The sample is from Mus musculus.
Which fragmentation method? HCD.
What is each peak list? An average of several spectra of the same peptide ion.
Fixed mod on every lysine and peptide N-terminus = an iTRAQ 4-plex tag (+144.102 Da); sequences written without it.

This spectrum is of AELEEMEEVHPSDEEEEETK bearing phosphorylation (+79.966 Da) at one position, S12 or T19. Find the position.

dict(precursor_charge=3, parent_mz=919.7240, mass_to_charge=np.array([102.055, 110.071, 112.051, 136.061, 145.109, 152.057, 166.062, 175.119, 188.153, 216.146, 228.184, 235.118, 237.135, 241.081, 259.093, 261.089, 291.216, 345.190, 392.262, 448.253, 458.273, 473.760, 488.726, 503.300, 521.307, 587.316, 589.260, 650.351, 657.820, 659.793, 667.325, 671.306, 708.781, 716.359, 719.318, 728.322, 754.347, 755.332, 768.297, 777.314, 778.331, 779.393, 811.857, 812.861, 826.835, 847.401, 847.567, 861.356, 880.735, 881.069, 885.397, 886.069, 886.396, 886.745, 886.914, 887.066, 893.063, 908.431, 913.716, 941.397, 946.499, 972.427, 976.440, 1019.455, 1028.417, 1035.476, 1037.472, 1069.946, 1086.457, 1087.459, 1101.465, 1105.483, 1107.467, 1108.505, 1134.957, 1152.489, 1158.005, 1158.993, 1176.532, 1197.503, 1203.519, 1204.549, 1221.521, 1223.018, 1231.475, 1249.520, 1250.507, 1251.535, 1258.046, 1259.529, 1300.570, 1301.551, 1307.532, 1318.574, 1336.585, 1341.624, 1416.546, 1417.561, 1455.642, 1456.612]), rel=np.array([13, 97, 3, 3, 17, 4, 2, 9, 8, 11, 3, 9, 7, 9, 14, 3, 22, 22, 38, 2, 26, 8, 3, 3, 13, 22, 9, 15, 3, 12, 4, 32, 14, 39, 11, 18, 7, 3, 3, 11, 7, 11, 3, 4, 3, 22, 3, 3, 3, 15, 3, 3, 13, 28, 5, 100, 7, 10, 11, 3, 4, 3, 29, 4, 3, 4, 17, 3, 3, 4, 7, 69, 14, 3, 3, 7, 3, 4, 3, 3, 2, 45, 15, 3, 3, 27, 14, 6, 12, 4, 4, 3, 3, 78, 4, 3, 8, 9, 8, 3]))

The modification is assigned to S12: AELEEMEEVHPS(+79.97)DEEEEETK. The modification must be on S12, not on T19, to fit y2 at 392.262, y4 at 650.351 and y7 at 1037.472.

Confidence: 99%
Assignments:
291.216,y1
392.262,y2
521.307,y3
650.351,y4
779.393,y5
908.431,y6
1037.472,y7
1152.489,y8
1416.546,y10
708.781,y10(2+)
777.314,y11(2+)
826.835,y12(2+)
216.146,b1
345.190,b2
458.273,b3
587.316,b4
716.359,b5
847.401,b6
976.440,b7
1105.483,b8
1204.549,b9
1341.624,b10
671.306,b10(2+)
503.300,y3-H2O
1019.455,y7-H2O
1221.521,y9-H3PO4
1318.574,y10-H3PO4
659.793,y10-H3PO4(2+)
1455.642,y11-H3PO4
728.322,y11-H3PO4(2+)
768.297,y11-H2O(2+)
972.427,y15-H3PO4(2+)
1101.465,y17-H3PO4(2+)
1158.005,y18-H3PO4(2+)
1087.459,b8-H2O
754.347,b12-H3PO4(2+)
811.857,b13-H3PO4(2+)
1069.946,b17-H3PO4(2+)
188.153,a1
887.066,p-H3PO4(3+)
913.716,p-H2O(3+)
235.118,HP internal
237.135,VH internal
241.081,EE-H2O internal
259.093,EE internal
261.089,EM internal
102.055,immonium E
110.071,immonium H
145.109,tag ion
1417.561,y10 13C